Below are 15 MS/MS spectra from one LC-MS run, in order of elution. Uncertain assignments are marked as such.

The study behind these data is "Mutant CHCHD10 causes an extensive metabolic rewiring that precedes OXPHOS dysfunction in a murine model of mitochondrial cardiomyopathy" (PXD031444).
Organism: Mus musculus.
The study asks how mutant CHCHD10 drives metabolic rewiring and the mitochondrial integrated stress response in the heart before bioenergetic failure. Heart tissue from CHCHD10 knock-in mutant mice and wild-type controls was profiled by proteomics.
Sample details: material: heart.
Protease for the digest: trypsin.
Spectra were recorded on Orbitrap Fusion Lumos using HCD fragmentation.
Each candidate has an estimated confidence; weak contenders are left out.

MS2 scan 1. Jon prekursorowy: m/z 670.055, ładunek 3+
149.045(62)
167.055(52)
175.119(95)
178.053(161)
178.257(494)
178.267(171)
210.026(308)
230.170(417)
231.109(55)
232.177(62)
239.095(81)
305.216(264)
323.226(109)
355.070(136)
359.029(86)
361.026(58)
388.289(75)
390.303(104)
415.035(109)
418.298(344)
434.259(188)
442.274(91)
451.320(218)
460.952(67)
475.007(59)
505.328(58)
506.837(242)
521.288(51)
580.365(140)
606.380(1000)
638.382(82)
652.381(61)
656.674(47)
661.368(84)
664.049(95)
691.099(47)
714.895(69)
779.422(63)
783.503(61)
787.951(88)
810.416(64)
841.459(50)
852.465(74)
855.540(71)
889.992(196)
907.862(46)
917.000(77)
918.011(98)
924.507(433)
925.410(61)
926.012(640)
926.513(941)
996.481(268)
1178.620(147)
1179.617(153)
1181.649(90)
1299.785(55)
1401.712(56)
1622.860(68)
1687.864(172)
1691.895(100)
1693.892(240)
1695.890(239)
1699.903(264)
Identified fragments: 451.320 [y(1)], 580.365 [y(2)], 506.837 [y(3)^2+], 1299.785 [y(6)], 787.951 [y(9)^2+], 434.259 [b(1)], 521.288 [b(2)], 810.416 [b(5)], 996.481 [b(7)], 714.895 [b(8)^2+], 779.422 [b(9)^2+], 664.049 [p-18^3+], 305.216 [cleaved tag]
Proposed sequence: [+304.2071]-ESSTTADK[+304.2071]EK[+304.2071] (85%)
Protein match: Protein MON2 homolog (Mon2, Q80TL7)
Residues whose order the peaks leave open: S3-T4, A6-D7

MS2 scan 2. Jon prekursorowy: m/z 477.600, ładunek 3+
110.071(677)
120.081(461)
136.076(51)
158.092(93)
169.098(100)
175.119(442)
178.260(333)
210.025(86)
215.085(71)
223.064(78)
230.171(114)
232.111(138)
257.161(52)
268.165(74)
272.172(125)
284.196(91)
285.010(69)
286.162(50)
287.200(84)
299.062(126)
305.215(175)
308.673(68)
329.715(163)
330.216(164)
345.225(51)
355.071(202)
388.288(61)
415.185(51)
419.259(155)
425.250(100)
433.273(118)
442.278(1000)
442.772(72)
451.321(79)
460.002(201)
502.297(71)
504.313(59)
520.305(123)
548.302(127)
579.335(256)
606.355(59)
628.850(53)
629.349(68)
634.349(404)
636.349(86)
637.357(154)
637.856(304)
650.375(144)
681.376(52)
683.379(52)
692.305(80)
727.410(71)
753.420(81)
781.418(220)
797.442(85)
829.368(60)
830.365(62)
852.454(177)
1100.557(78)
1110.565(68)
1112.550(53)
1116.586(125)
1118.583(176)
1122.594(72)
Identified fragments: 175.119 [y(1)], 345.225 [y(3)], 442.278 [y(4)], 579.335 [y(5)], 650.375 [y(6)], 797.442 [y(7)], 419.259 [b(1)], 520.305 [b(2)], 634.349 [b(3)], 781.418 [b(4)], 852.454 [b(5)], 158.092 [y(1)-17], 257.161 [y(2)-17], 425.250 [y(4)-17], 502.297 [b(2)-18], 606.355 [a(3)], 753.420 [a(4)], 169.098 [internal PA], 268.165 [internal PAV], 110.071 [imm. H], 120.081 [imm. F], 305.215 [cleaved tag]
Proposed sequence: [+304.2071]-NTNFAHPAVR (99%)
Protein match: Small ribosomal subunit protein mS29 (Dap3, Q9ER88)
Residues whose order the peaks leave open: A8-V9

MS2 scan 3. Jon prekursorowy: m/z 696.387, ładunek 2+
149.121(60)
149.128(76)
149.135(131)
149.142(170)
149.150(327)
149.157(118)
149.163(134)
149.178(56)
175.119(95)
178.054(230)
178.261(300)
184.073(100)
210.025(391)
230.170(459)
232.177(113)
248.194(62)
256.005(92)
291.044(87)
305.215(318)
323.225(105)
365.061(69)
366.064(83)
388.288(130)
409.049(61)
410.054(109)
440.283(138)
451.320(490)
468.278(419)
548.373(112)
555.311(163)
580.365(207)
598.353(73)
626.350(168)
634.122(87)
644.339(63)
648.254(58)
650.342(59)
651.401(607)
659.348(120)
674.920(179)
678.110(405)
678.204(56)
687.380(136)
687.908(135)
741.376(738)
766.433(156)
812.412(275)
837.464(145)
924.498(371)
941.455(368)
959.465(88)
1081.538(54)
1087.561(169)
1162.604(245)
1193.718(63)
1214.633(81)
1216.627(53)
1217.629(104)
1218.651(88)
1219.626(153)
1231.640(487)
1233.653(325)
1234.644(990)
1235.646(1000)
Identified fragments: 451.320 [y(1)], 580.365 [y(2)], 651.401 [y(3)], 766.433 [y(4)], 837.464 [y(5)], 924.498 [y(6)], 468.278 [b(1)], 555.311 [b(2)], 626.350 [b(3)], 741.376 [b(4)], 812.412 [b(5)], 941.455 [b(6)], 440.283 [a(1)], 598.353 [a(3)], 687.380 [p-18^2+], 305.215 [cleaved tag]
Proposed sequence: [+304.2071]-YSADAEK[+304.2071] (99%)
Protein match: Cohesin subunit SA-1 (Stag1, Q9D3E6)
Residues whose order the peaks leave open: none

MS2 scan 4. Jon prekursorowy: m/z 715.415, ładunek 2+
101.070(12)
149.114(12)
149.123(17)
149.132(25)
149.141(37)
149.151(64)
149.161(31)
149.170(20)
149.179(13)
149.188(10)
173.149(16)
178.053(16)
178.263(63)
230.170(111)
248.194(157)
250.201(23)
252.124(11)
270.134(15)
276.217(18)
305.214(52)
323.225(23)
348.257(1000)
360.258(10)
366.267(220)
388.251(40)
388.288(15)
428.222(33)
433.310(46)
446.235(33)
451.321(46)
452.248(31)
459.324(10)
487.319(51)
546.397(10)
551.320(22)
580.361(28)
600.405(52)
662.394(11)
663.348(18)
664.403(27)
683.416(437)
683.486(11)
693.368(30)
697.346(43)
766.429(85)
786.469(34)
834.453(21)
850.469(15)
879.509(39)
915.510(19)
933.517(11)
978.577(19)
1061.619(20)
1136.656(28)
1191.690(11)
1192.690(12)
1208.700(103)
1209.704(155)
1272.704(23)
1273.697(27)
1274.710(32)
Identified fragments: 451.321 [y(1)], 580.361 [y(2)], 766.429 [y(4)], 879.509 [y(5)], 978.577 [y(6)], 452.248 [b(1)], 551.320 [b(2)], 664.403 [b(3)], 850.469 [b(5)], 433.310 [y(1)-18], 487.319 [b(2)-64], 600.405 [b(3)-64], 786.469 [b(5)-64], 915.510 [b(6)-64], 683.416 [p-64^2+], 305.214 [cleaved tag]
Proposed sequence: [+304.2071]-M[+15.9949]VIGEEK[+304.2071] (90%)
Protein match: Phosphatidate cytidylyltransferase, mitochondrial (Tamm41, Q3TUH1)
Residues whose order the peaks leave open: G4-E5

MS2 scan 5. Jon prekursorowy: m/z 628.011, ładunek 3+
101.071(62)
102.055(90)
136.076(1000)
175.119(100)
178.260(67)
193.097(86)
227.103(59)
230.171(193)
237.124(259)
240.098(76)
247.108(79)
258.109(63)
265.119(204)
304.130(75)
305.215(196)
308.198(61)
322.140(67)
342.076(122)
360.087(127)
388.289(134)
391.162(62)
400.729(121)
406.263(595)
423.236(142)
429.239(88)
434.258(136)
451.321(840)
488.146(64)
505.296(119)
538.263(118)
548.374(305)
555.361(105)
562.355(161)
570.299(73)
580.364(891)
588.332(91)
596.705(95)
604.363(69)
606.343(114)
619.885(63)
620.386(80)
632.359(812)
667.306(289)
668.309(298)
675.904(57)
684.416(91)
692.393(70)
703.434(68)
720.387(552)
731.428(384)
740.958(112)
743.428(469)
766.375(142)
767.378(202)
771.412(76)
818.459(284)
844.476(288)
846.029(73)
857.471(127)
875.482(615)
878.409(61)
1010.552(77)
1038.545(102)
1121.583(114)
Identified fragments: 451.321 [y(1)], 580.364 [y(2)], 743.428 [y(3)], 844.476 [y(4)], 406.263 [b(1)], 632.359 [b(3)], 731.428 [b(4)], 818.459 [b(5)], 875.482 [b(6)], 1038.545 [b(7)], 562.355 [y(2)-18], 857.471 [b(6)-18], 1121.583 [b(8)-18], 604.363 [a(3)], 703.434 [a(4)], 1010.552 [a(7)], 227.103 [internal PE], 237.124 [internal YT-28], 247.108 [internal YT-18], 265.119 [internal YT], 304.130 [internal GYT-18], 322.140 [internal GYT], 102.055 [imm. E], 136.076 [imm. Y], 305.215 [cleaved tag]
Proposed sequence: [+304.2071]-TPEVSGYTYEK[+304.2071] (99%)
Protein match: Microtubule-associated protein 1B (Map1b, P14873)
Residues whose order the peaks leave open: P2-E3

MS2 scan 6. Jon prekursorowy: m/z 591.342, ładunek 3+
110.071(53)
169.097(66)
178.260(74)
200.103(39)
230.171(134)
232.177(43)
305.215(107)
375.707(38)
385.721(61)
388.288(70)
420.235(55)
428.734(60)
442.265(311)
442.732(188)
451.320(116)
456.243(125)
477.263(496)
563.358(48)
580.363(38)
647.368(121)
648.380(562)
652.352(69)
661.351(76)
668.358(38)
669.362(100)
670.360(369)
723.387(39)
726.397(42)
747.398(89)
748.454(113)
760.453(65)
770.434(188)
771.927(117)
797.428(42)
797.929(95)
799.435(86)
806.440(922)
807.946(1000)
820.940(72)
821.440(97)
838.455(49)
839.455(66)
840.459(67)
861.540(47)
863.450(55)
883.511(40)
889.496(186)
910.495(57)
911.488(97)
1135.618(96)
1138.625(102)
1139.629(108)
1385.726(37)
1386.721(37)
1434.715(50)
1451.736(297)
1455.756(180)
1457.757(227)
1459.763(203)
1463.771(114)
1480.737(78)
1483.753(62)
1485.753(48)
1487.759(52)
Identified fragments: no assignments
Proposed sequence: none found

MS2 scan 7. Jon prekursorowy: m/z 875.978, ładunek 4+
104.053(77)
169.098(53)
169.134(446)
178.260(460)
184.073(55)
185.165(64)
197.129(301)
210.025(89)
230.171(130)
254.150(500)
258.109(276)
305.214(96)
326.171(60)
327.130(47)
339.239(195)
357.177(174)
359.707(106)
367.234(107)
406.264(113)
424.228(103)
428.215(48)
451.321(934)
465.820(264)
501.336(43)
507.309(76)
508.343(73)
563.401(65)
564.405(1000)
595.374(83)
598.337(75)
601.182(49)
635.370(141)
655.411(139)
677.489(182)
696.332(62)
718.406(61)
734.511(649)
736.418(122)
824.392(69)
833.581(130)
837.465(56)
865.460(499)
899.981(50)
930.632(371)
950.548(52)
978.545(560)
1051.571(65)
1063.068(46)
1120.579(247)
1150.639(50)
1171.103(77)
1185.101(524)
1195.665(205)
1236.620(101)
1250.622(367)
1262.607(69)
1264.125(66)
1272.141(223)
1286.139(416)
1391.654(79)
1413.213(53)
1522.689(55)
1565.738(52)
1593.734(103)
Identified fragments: 451.321 [y(1)], 564.405 [y(2)], 677.489 [y(3)], 734.511 [y(4)], 833.581 [y(5)], 930.632 [y(6)], 465.820 [y(6)^2+], 501.336 [y(7)^2+], 406.264 [b(1)], 507.309 [b(2)], 635.370 [b(3)], 736.418 [b(4)], 865.460 [b(5)], 978.545 [b(6)], 899.981 [b(13)^2+], 1063.068 [b(17)^2+], 1120.579 [b(18)^2+], 1185.101 [b(19)^2+], 1250.622 [b(20)^2+], 1286.139 [b(21)^2+], 718.406 [b(4)-18], 837.465 [a(5)], 950.548 [a(6)], 169.098 [internal AP], 169.134 [internal PV-28], 197.129 [internal PV], 254.150 [internal PVG], 326.171 [internal PVE], 367.234 [internal PVGI], 104.053 [imm. M], 305.214 [cleaved tag]
Proposed sequence: [+304.2071]-TTQTELPVENQPRPTAGDEMAPVGILK[+304.2071] (99%)
Protein match: KN motif and ankyrin repeat domain-containing protein 3 (Kank3, Q9Z1P7)
Residues whose order the peaks leave open: P7-R13, P14-G17

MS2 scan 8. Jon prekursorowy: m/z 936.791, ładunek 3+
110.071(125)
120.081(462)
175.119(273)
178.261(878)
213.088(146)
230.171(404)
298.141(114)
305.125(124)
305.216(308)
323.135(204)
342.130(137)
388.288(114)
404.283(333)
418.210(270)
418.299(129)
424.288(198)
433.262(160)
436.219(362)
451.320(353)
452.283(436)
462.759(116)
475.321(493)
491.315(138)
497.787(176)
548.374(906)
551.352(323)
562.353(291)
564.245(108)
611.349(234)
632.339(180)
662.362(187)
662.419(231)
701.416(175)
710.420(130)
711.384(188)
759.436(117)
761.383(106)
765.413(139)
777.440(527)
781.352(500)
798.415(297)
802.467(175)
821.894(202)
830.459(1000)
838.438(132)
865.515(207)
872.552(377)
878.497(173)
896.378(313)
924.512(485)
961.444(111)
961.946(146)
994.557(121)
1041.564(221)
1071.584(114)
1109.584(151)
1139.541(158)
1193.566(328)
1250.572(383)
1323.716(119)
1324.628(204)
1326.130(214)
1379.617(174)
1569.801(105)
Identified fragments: 175.119 [y(1)], 781.352 [y(7)], 896.378 [y(8)], 1250.572 [y(12)], 1379.617 [y(13)], 491.315 [b(2)], 562.353 [b(3)], 777.440 [b(5)], 924.512 [b(6)], 1071.584 [b(7)], 759.436 [b(5)-18], 120.081 [imm. F], 305.216 [cleaved tag]
Proposed sequence: [+304.2071]-SVASQFFTQEEGPSIDGMTTSER (90%)
Protein match: Symplekin (Sympk, Q80X82)
Residues whose order the peaks leave open: S1-V2, S4-Q5, T8-E10, G12-I15, G17-E22

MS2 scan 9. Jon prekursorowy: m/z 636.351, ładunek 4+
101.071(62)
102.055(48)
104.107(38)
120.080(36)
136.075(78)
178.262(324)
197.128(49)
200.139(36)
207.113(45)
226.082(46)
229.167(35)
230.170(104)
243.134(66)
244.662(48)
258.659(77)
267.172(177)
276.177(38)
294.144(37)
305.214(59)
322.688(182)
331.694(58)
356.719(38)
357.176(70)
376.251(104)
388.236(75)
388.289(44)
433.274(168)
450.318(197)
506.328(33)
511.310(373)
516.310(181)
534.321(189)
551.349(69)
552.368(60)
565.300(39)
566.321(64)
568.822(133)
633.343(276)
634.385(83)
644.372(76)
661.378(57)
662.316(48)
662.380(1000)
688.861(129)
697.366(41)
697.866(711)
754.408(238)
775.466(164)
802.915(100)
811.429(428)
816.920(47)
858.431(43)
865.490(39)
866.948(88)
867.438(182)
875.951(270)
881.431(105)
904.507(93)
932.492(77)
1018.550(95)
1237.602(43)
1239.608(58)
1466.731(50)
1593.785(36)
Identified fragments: 376.251 [b(1)], 433.274 [b(2)], 534.321 [b(3)], 662.380 [b(4)], 775.466 [b(5)], 904.507 [b(6)], 1018.550 [b(7)], 511.310 [y(6)-17^2+], 568.822 [y(7)-17^2+], 633.343 [y(8)-17^2+], 697.866 [y(9)-17^2+], 754.408 [y(10)-17^2+], 811.429 [y(11)-17^2+], 875.951 [y(12)-17^2+], 932.492 [y(13)-17^2+], 516.310 [b(3)-18], 644.372 [b(4)-18], 506.328 [a(3)], 634.385 [a(4)], 243.134 [internal IE], 357.176 [internal IEN], 101.071 [imm. Q], 102.055 [imm. E], 120.080 [imm. F], 305.214 [cleaved tag]
Proposed sequence: [+304.2071]-AGTQIENIEEDFRNGLK[+304.2071] (90%)
Residues whose order the peaks leave open: I8-K17

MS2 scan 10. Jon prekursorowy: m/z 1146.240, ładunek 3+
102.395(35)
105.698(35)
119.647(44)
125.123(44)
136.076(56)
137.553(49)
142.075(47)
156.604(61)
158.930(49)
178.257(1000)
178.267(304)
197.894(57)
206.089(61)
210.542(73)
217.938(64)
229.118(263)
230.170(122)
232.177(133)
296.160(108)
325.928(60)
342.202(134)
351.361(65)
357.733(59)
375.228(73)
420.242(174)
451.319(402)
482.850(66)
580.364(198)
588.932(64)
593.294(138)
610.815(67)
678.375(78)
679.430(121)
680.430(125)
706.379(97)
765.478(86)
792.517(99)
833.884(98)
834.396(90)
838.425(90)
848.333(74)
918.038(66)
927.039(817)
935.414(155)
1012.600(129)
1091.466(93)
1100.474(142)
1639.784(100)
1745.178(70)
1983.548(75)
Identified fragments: 451.319 [y(1)], 580.364 [y(2)], 679.430 [y(3)], 792.517 [y(4)], 1012.600 [y(6)], 420.242 [b(1)], 838.425 [b(5)], 833.884 [b(11)^2+], 1091.466 [b(17)-17^2+], 342.202 [internal IVE], 136.076 [imm. Y]
Proposed sequence: [+304.2071]-DSMTVC[+57.0215]WNRPDSDGGSEIIGYIVEK[+304.2071] (90%)
Protein match: Titin (Ttn, A2ASS6)
Residues whose order the peaks leave open: S2-V5, C6-D11, S12-I19, G20-Y21

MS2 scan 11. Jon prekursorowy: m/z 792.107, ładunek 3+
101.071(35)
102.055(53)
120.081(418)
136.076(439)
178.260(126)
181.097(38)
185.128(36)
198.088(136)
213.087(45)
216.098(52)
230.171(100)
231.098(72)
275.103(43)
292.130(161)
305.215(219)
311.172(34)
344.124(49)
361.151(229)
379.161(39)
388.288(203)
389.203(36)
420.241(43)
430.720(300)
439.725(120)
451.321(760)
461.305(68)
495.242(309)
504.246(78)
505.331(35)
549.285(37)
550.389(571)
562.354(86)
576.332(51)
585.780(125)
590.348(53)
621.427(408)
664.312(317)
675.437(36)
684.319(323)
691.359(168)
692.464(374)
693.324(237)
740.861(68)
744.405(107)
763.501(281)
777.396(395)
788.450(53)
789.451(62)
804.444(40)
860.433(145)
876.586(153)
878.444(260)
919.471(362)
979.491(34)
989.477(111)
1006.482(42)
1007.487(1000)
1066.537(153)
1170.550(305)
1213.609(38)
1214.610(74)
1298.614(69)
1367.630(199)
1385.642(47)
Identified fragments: 451.321 [y(1)], 550.389 [y(2)], 621.427 [y(3)], 692.464 [y(4)], 763.501 [y(5)], 876.586 [y(6)], 420.241 [b(1)], 549.285 [b(2)], 664.312 [b(3)], 777.396 [b(4)], 878.444 [b(5)], 1007.487 [b(6)], 1170.550 [b(7)], 1298.614 [b(8)], 1385.642 [b(9)], 675.437 [y(4)-17], 860.433 [b(5)-18], 989.477 [b(6)-18], 1367.630 [b(9)-18], 979.491 [a(6)], 185.128 [internal LA], 198.088 [internal QS-18], 213.087 [internal TE-18], 216.098 [internal QS], 231.098 [internal TE], 292.130 [internal YQ], 361.151 [internal YQS-18], 379.161 [internal YQS], 101.071 [imm. Q], 102.055 [imm. E], 136.076 [imm. Y], 305.215 [cleaved tag]
Proposed sequence: [+304.2071]-DEDITEYQSILAAAVK[+304.2071] (99%)
Protein match: Glutathione S-transferase kappa 1 (Gstk1, Q9DCM2)
Residues whose order the peaks leave open: none

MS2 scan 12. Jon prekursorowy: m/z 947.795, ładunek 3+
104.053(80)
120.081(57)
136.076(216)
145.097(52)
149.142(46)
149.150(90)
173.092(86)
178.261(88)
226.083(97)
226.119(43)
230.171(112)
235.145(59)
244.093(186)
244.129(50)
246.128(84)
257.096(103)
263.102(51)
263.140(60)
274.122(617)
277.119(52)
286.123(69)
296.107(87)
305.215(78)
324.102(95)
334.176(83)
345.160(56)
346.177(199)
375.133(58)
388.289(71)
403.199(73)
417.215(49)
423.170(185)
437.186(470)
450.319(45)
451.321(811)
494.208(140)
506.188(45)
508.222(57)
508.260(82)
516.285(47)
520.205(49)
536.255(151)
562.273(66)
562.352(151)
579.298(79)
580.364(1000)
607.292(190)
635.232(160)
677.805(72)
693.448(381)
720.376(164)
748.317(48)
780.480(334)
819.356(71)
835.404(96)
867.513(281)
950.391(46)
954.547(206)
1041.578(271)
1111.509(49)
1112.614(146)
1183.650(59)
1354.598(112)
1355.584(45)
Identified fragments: no assignments
Proposed sequence: unknown

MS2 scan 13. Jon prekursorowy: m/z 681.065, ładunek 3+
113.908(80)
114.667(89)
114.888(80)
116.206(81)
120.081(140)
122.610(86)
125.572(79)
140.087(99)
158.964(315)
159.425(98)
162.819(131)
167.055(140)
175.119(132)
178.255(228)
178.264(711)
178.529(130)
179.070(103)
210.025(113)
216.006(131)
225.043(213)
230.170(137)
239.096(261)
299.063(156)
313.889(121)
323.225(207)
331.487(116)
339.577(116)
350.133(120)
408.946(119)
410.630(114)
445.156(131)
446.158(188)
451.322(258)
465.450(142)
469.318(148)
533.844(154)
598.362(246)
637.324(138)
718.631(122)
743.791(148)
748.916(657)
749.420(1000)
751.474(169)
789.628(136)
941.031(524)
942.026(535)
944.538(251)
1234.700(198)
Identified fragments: no assignments
Proposed sequence: no reliable match

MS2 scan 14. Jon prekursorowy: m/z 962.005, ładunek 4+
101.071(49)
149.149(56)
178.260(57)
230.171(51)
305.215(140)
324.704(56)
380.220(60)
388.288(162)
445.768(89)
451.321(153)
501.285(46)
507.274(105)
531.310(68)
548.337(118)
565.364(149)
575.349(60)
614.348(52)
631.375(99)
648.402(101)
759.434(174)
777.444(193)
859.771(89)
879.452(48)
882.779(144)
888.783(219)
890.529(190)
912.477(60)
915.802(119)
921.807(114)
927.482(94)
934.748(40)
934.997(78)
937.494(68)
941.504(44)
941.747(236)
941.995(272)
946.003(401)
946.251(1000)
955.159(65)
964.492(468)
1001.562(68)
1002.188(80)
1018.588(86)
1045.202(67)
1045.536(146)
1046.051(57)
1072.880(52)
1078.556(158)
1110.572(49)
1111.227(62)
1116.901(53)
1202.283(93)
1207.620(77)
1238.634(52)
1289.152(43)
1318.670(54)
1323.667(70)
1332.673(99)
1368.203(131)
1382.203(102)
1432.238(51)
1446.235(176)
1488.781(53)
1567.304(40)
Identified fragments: 451.321 [y(1)], 565.364 [y(2)], 507.274 [b(2)], 1046.051 [b(15)^2+], 1110.572 [b(16)^2+], 1238.634 [b(20)^2+], 1289.152 [b(21)^2+], 859.771 [b(21)^3+], 1332.673 [b(22)^2+], 888.783 [b(22)^3+], 1382.203 [b(23)^2+], 921.807 [b(23)^3+], 1446.235 [b(24)^2+], 964.492 [b(24)^3+], 1002.188 [b(25)^3+], 1567.304 [b(26)^2+], 1045.202 [b(26)^3+], 548.337 [y(2)-17], 648.402 [y(3)-64], 777.444 [y(4)-64], 890.529 [y(5)-64], 937.494 [y(5)-17], 1018.588 [y(6)-64], 1323.667 [b(22)-18^2+], 946.003 [p-64^4+], 101.071 [imm. Q], 305.215 [cleaved tag], 946.251 [p-64^4+ iso1], 1045.536 [b(26)^3+ iso1]
Proposed sequence: [+304.2071]-SDLSRELEEISERLEEAGGATSVQIEM[+15.9949]NK[+304.2071] (90%)
Residues whose order the peaks leave open: S1-D2, L3-E15, A17-A20

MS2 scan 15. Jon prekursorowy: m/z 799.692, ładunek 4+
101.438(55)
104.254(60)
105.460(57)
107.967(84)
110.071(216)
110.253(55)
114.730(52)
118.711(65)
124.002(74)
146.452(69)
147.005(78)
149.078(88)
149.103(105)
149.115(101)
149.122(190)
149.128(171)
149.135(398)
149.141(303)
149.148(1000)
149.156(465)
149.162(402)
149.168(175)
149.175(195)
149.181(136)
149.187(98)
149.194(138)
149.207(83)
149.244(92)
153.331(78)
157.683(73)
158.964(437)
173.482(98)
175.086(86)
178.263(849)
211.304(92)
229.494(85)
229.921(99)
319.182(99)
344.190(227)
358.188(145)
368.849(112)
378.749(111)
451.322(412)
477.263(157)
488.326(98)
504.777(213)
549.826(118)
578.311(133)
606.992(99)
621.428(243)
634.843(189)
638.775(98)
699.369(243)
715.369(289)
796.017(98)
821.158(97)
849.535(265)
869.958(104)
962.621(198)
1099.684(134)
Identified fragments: 451.322 [y(1)], 621.428 [y(3)], 849.535 [y(5)], 962.621 [y(6)], 1099.684 [y(7)], 477.263 [b(2)], 578.311 [b(3)], 715.369 [b(4)], 358.188 [b(4)^2+], 634.843 [b(9)^2+], 699.369 [b(10)^2+], 869.958 [b(13)^2+], 504.777 [b(7)-18^2+], 110.071 [imm. H]
Proposed sequence: [+304.2071]-GDTHPLTLEEILDETQHLDIGLK[+304.2071] (99%)
Protein match: General transcription factor IIE subunit 2 (Gtf2e2, Q9D902)
Residues whose order the peaks leave open: G1-D2, P5-E9, I11-D13, E14-Q16, D19-I20, G21-L22